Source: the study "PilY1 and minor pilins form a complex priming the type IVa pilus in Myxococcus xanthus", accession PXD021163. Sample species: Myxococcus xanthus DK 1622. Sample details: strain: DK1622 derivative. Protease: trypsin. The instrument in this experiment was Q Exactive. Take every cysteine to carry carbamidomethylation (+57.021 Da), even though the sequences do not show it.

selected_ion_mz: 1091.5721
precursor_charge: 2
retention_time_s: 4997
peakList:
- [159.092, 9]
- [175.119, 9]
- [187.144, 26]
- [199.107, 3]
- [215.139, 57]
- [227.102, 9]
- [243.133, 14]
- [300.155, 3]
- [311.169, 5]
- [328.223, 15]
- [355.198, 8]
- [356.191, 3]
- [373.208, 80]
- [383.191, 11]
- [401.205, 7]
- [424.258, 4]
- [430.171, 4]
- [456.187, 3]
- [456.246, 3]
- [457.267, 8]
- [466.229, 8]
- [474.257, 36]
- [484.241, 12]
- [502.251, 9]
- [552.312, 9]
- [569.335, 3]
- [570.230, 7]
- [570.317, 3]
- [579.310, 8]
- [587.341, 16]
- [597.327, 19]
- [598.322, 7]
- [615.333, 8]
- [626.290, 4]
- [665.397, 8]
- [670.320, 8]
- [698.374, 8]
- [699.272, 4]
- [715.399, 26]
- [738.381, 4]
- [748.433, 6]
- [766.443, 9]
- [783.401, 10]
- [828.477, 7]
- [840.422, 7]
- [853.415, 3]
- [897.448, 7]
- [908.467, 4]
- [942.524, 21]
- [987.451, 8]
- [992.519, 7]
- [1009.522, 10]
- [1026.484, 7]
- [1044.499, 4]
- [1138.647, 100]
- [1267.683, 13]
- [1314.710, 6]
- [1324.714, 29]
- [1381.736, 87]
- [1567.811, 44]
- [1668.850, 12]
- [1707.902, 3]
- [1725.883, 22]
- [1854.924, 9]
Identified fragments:
1138.647  y10
1381.736  y13
373.208  y3
215.139  b2
1567.811  y14
474.257  y4
1324.714  y12
187.144  a2
715.399  y6
1725.883  y16
942.524  y8
597.327  b6-18
587.341  y5
328.223  b3
243.133  int. IE
1267.683  y11
1668.850  y15
383.191  int. GEPV
783.401  b7-18
159.092  immonium W
227.102  int. EP
1854.924  y17
552.312  int. PVNIQ
457.267  b4
698.374  y6-17
355.198  y3-18
665.397  int. PVNIQL
615.333  b6
401.205  int. IEGT
840.422  b8-18
897.448  b9-18
828.477  y7
1026.484  b10-18
311.169  int. PVN
430.171  int. WGGE
1044.499  b10
424.258  int. PVNI
300.155  int. IEG
570.317  y5-17
199.107  int. TP
456.246  y4-18
569.335  y5-18
356.191  int. NIQ
Leading candidate: TLIEGTWGGEPVNIQLTPEK [confident]
Modifications: none; Molecular formula: C98H156N24O32; Error: -1.0 ppm; Intensity explained: 85%; Bond coverage: 15 of 19; Protein: Conserved domain protein (MXAN_1512, Q1DC59); Residues: 274-293